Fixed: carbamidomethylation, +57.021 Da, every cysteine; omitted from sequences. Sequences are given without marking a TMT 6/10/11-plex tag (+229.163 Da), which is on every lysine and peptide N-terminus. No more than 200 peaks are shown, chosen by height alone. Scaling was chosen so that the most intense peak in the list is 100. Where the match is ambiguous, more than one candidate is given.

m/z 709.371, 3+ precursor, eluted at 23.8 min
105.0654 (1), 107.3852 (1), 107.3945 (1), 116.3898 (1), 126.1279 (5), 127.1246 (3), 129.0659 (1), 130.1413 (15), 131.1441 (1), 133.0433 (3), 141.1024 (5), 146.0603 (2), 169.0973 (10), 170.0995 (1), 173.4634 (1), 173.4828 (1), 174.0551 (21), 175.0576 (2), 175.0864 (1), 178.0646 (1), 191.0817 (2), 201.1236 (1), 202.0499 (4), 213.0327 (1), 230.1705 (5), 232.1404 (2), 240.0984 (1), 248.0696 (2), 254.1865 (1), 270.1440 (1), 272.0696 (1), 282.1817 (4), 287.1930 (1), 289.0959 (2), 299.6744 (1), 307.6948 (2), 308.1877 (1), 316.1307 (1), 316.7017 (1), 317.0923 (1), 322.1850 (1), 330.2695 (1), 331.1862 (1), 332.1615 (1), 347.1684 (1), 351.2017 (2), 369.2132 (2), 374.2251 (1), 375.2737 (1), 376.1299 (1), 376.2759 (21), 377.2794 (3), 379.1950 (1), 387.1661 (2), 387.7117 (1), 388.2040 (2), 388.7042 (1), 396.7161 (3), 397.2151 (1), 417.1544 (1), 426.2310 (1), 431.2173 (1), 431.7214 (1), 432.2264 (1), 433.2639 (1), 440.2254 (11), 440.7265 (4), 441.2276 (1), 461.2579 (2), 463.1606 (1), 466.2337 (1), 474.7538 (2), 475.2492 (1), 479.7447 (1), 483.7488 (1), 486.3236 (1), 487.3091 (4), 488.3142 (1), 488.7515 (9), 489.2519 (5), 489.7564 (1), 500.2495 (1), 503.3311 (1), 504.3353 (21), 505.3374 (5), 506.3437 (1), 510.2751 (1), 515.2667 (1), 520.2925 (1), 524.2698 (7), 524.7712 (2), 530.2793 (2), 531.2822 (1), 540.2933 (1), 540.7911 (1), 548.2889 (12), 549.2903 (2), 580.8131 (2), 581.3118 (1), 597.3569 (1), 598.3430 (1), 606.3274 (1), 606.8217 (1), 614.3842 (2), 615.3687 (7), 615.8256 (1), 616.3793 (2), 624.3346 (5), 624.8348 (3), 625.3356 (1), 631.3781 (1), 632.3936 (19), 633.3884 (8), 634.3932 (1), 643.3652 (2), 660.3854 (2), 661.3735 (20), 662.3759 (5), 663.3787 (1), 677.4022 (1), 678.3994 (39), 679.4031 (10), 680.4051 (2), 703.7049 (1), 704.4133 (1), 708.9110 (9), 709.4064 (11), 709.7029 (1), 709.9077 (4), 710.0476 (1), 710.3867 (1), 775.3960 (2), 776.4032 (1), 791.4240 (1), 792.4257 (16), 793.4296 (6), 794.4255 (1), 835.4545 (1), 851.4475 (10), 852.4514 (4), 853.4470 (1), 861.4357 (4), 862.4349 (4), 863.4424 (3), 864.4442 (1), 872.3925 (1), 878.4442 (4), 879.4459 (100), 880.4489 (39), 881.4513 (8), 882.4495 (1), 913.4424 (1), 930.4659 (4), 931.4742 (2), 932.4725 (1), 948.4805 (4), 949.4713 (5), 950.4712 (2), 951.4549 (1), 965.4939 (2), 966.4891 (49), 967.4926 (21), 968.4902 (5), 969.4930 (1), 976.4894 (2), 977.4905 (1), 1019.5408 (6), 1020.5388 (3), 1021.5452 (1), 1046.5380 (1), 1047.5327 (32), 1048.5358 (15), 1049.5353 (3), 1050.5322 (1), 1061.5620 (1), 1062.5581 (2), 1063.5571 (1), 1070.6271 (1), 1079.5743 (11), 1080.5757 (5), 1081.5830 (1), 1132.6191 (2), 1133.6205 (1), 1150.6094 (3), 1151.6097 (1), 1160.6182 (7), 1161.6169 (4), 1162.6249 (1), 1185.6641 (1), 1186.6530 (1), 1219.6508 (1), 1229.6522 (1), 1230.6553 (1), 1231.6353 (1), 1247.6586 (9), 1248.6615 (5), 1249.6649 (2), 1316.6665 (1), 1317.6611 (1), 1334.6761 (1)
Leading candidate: GSSSLW(diox)PALSSCQQK
P(correct): 0.90
Modified residues: dioxidation on W6; Formula: C85[13C]8H150N22[15N]2O30S; Calculated mass: 2125.0879 Da; Intensity explained: 73%; Backbone bonds with an ion: 14 of 14; Species: Chlamydomonas reinhardtii; Measured neutral mass: 2125.091 Da
Matched peaks:
376.2759	y1 +K
504.3353	y2 +Q
632.3936	y3 +Q
316.7017	y3^2
792.4257	y4 +C
396.7161	y4^2
966.4891	y6 +SS
483.7488	y6^2
1079.5743	y7 +L
540.2933	y7^2
1150.6094	y8 +A
624.3346	y9^2 +P
287.1930	b1 +G
374.2251	b2 +S
461.2579	b3 +S
548.2889	b4 +S
661.3735	b5 +L
879.4459	b6 +W(diox)
976.4894	b7 +P
1047.5327	b8 +A
1160.6182	b9 +L
1247.6586	b10 +S
1334.6761	b11 +S
486.3236	y2-H2O
487.3091	y2-NH3
614.3842	y3-H2O
615.3687	y3-NH3
308.1877	y3-NH3^2
775.3960	y4-NH3
388.2040	y4-NH3^2
862.4349	y5-NH3
948.4805	y6-H2O
949.4713	y6-NH3
1061.5620	y7-H2O
615.8256	y9-NH3^2
530.2793	b4-H2O
643.3652	b5-H2O
861.4357	b6-H2O
1316.6665	b11-H2O
433.2639	a3
520.2925	a4
851.4475	a6
1019.5408	a8
1132.6191	a9
1219.6508	a10
1063.5571	precursor^2
141.1024	internal PA-CO
169.0973	internal PA
201.1236	internal SL
248.0696	internal SC
282.1817	internal PAL
289.0959	internal CQ
316.1307	internal W(diox)P
332.1615	internal LW(diox)
369.2132	internal PALS
376.1299	internal SCQ
387.1661	internal W(diox)PA
417.1544	internal CQQ
463.1606	internal SSCQ
500.2495	internal LW(diox)PA
133.0433	imm(C(cam))
230.1705	tag ion
126.1279	tag reporter
127.1246	tag reporter
130.1413	tag reporter
131.1441	tag reporter
170.0995	internal PA iso1
377.2794	y1 iso1
388.7042	y4-NH3^2 iso1
397.2151	y4^2 iso1
488.3142	y2-NH3 iso1
505.3374	y2 iso1
506.3437	y2 iso2
531.2822	b4-H2O iso1
540.7911	y7^2 iso1
549.2903	b4 iso1
624.8348	y9^2 iso1
625.3356	y9^2 iso2
662.3759	b5 iso1
663.3787	b5 iso2
776.4032	y4-NH3 iso1
793.4296	y4 iso1
852.4514	a6 iso1
853.4470	a6 iso2
863.4424	y5-NH3 iso1
864.4442	y5-NH3 iso2
880.4489	b6 iso1
881.4513	b6 iso2
882.4495	b6 iso3
950.4712	y6-NH3 iso1
967.4926	y6 iso1
968.4902	y6 iso2
969.4930	y6 iso3
977.4905	b7 iso1
1020.5388	a8 iso1
1021.5452	a8 iso2
1048.5358	b8 iso1
1049.5353	b8 iso2
1050.5322	b8 iso3
1080.5757	y7 iso1
1081.5830	y7 iso2
1133.6205	a9 iso1
1151.6097	y8 iso1
1161.6169	b9 iso1
1162.6249	b9 iso2
1248.6615	b10 iso1
1249.6649	b10 iso2
1317.6611	b11-H2O iso1

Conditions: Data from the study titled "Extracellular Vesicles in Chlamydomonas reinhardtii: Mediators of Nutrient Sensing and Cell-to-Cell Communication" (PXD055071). Species: Chlamydomonas reinhardtii. Recorded for this sample: material: extracellular vesicles from culture medium. The proteins had been digested by trypsin. Instrument: Orbitrap Fusion (fragmentation by HCD).